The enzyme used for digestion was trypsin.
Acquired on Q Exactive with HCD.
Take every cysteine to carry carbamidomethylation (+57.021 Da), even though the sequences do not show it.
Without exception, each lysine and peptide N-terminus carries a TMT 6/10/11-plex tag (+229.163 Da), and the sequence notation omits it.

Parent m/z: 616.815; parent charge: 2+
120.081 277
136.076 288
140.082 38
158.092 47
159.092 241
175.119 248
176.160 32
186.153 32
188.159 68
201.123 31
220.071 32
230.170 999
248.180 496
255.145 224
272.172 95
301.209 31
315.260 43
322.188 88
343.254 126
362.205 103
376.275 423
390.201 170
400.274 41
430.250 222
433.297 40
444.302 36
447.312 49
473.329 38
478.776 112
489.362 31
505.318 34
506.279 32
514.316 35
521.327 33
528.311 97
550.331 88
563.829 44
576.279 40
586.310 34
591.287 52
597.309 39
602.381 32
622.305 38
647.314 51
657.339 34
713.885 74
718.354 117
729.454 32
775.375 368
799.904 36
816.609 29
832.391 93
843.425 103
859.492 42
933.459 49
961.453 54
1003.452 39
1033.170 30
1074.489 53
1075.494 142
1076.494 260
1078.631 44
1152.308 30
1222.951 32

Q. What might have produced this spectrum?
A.
#1 CWAAGWPR, near certain, 99%

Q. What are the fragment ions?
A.
mz,ion
158.092,y1-NH3
159.092,immonium W
175.119,y1
230.170,tag ion
255.145,y2-NH3
272.172,y2
362.205,a1
390.201,b1
576.279,b2
586.310,y5
647.314,b3
657.339,y6
718.354,b4
775.375,b5
843.425,y7
933.459,a6
961.453,b6